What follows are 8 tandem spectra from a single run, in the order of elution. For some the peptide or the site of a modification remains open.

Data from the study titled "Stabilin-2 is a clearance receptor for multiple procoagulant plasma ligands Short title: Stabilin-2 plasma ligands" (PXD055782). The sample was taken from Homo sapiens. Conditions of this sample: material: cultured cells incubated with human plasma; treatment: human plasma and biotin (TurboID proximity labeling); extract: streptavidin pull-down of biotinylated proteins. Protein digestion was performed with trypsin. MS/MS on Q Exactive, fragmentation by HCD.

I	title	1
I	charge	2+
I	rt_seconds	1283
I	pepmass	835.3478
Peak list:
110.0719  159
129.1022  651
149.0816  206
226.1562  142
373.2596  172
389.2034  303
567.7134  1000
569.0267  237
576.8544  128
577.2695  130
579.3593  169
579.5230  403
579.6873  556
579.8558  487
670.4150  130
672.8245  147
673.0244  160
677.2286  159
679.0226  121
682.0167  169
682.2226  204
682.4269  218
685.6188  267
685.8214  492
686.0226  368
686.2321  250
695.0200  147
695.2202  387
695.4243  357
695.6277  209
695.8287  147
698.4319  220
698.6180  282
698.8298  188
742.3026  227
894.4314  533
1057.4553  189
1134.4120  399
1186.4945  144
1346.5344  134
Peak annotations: 1057.4553 = y9 | 1186.4945 = y10 +E | 1346.5344 = y11 +C[Carbamidomethyl] | 742.3026 = y12^2 +H | 110.0719 = Imm-H
Top hit: SVHC[Carbamidomethyl]EHVEDEGESR
Certainty: medium

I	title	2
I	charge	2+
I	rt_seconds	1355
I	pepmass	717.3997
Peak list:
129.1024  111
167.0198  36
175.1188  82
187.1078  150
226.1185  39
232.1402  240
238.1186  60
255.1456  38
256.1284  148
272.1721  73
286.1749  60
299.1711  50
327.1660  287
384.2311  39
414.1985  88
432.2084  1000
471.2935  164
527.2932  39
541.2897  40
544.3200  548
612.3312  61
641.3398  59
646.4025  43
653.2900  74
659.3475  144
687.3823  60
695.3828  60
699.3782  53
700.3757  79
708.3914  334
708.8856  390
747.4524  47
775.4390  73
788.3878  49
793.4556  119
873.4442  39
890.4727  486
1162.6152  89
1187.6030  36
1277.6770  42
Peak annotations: 175.1188 = y1 +R | 272.1721 = y2 +P | 544.3200 = y5 +GSK | 659.3475 = y6 +N[Deamidated] | 788.3878 = y7 +E | 646.4025 = b5 | 775.4390 = b6 +E | 890.4727 = b7 +N[Deamidated] | 1162.6152 = b10 +GSK | 255.1456 = y2-NH3 | 527.2932 = y5-NH3 | 641.3398 = y6-H2O | 873.4442 = b7-NH3 | 747.4524 = a6 | 708.3914 = precursor-H2O^2 | 708.8856 = precursor-NH3^2
Top hit: KTLFREN[Deamidated]GSKPR
Certainty: fairly high
Calculated mass: 1432.7787 Da; Share of listed intensity explained: 45%; Protein: Low-density lipoprotein receptor (LDLR, P01130)

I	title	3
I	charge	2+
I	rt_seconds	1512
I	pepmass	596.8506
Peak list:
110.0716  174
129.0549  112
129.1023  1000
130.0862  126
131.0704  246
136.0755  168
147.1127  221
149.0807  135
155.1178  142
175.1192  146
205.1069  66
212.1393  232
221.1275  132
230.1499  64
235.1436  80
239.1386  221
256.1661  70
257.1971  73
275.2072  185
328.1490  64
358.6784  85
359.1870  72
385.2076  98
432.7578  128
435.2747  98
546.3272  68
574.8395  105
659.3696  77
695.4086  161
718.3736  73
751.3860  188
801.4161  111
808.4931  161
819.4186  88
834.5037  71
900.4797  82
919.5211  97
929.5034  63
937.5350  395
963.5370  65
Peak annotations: 147.1127 = y1 +K | 275.2072 = y2 +K | 695.4086 = y6 | 808.4931 = y7 +L | 937.5350 = y8 +E | 256.1661 = b2 +[Delta:H(2)C(2)]-TK | 385.2076 = b3 +E | 718.3736 = b6 +LGY | 819.4186 = b7 +T | 129.1023 = y1-H2O | 130.0862 = y1-NH3 | 257.1971 = y2-H2O | 919.5211 = y8-H2O | 239.1386 = b2-NH3 | 801.4161 = b7-H2O | 900.4797 = b8-H2O | 136.0755 = Imm-Y
Top hit: [Delta:H(2)C(2)]-TKELGYTVKK
Certainty: medium

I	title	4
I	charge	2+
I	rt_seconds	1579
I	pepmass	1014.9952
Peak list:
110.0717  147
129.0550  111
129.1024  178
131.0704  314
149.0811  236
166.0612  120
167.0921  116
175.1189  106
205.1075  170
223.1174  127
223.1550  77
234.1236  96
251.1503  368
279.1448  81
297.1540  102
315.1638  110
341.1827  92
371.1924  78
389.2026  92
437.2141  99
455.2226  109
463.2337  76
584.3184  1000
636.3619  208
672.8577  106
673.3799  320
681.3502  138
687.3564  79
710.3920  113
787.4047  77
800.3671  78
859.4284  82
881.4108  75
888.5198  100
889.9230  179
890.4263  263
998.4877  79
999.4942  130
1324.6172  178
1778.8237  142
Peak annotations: 787.4047 = y7 | 999.4942 = y9 +PN[Deamidated] | 1324.6172 = y12 +PNN | 1778.8237 = y16 | 889.9230 = y16^2 | 251.1503 = b2 +LH | 463.2337 = b4 +PD | 129.1024 = y1-H2O | 881.4108 = y16-NH3^2 | 687.3564 = b6-H2O | 223.1550 = a2 | 341.1827 = internal PDK | 455.2226 = internal PDKN | 110.0717 = Imm-H | 890.4263 = y16^2 isotope
Top hit: LHPDKNPNNPN[Deamidated]AHGDFLK
Certainty: medium
Other possibilities: LHPDKNPN[Deamidated]NPNAHGDFLK, very low
Too few site-determining ions to place the modification firmly.
Protein: DnaJ homolog subfamily C member 10 (DNAJC10, Q8IXB1)

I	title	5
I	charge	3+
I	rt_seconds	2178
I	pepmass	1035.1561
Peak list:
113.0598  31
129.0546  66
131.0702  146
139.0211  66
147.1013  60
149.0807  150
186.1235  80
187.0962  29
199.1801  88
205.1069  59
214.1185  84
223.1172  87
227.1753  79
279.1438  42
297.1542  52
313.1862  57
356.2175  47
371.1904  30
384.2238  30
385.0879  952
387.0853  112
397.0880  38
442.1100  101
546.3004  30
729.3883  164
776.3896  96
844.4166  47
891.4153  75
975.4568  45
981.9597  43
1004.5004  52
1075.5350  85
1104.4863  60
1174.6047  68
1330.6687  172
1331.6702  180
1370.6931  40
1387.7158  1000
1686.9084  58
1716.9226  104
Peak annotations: -
Top hit: unassigned

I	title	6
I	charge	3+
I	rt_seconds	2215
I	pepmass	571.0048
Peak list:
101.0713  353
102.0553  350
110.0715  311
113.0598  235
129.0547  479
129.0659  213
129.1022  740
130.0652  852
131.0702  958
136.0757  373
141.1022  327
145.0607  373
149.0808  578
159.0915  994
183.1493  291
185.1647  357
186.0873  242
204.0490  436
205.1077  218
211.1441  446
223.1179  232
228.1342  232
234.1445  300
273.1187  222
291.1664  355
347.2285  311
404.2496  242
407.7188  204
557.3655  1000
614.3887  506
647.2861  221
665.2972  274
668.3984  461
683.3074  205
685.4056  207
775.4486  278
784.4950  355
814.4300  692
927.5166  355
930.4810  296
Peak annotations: 234.1445 = y2 +SK | 347.2285 = y3 +I | 557.3655 = y5 +PI | 784.4950 = y7 +VQ | 814.4300 = b6 | 407.7188 = b6^2 | 927.5166 = b7 +I | 129.1022 = y1-H2O | 668.3984 = y6-NH3 | 101.0713 = Imm-Q | 102.0553 = Imm-E
Top hit: KK[Carbamidomethyl]ELEEIVQPIISK
Certainty: very low
Other possibilities: K[Carbamidomethyl]KELEEIVQPIISK, very low; KKELEE[Carbamidomethyl]IVQPIISK, very low
Too few site-determining ions to place the modification firmly.

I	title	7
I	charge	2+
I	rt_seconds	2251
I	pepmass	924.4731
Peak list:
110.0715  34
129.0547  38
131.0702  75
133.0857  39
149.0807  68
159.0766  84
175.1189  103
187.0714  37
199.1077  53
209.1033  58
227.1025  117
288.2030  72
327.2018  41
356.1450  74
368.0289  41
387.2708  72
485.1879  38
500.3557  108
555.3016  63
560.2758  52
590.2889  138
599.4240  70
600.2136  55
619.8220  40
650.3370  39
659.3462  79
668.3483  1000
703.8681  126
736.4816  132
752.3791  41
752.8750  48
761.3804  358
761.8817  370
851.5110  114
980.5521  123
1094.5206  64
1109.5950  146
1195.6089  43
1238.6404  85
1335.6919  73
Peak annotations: 175.1189 = y1 +R | 288.2030 = y2 +L | 387.2708 = y3 +V | 500.3557 = y4 +L | 599.4240 = y5 +V | 736.4816 = y6 +H | 851.5110 = y7 +D | 980.5521 = y8 +E | 1109.5950 = y9 +E | 555.3016 = y9^2 | 1238.6404 = y10 +E | 619.8220 = y10^2 | 1335.6919 = y11 +P | 668.3483 = y11^2 | 703.8681 = y12^2 +A | 761.3804 = y13^2 +D | 659.3462 = y11-H2O^2 | 752.3791 = y13-H2O^2 | 752.8750 = y13-NH3^2 | 159.0766 = internal AD-CO | 187.0714 = internal AD | 199.1077 = internal PE-CO | 227.1025 = internal PE | 356.1450 = internal PEE | 485.1879 = internal PEEE | 600.2136 = internal PEEED | 110.0715 = Imm-H | 761.8817 = y13^2 isotope
Top hit: VRADAPEEEDHVLVLR
Certainty: fairly high
Calculated mass: 1846.9537 Da; Share of listed intensity explained: 84%; Protein: Protein disulfide-isomerase (P4HB, P07237)

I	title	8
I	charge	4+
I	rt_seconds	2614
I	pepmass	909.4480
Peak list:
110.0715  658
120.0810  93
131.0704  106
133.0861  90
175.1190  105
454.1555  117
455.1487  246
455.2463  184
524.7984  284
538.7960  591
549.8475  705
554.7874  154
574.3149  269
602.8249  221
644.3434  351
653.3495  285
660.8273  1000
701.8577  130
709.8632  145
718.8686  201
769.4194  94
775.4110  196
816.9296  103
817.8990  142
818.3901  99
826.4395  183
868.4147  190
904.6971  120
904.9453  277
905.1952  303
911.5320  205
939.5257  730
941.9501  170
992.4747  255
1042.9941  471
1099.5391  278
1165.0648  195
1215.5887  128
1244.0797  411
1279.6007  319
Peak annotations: 175.1190 = y1 +R | 554.7874 = y8^2 | 660.8273 = y10^2 +PD | 868.4147 = y14^2 | 941.9501 = y15^2 +F | 992.4747 = y16^2 +T | 1042.9941 = y17^2 +T | 1099.5391 = y18^2 +L | 1165.0648 = y19^2 +M | 1215.5887 = y20^2 +T | 1279.6007 = y22^2 +AG | 769.4194 = b6 | 826.4395 = b7 +G | 939.5257 = b8 +L | 538.7960 = b9^2 +H | 574.3149 = b10^2 +A | 602.8249 = b11^2 +G | 653.3495 = b12^2 +T | 718.8686 = b13^2 +M | 775.4110 = b14^2 +L | 644.3434 = b12-H2O^2 | 709.8632 = b13-H2O^2 | 816.9296 = b15-H2O^2 | 911.5320 = a8 | 904.6971 = precursor-H2O^4 | 904.9453 = precursor-NH3^4 | 110.0715 = Imm-H | 120.0810 = Imm-F | 905.1952 = precursor-NH3^4 isotope
Top hit: IIRQEEGLHAGTMLTTFTAQDPDRYMQQNIR at M+1
Certainty: high
Calculated mass: 3632.7828 Da; Share of listed intensity explained: 77%; Protein: Cadherin-2 (CDH2, P19022)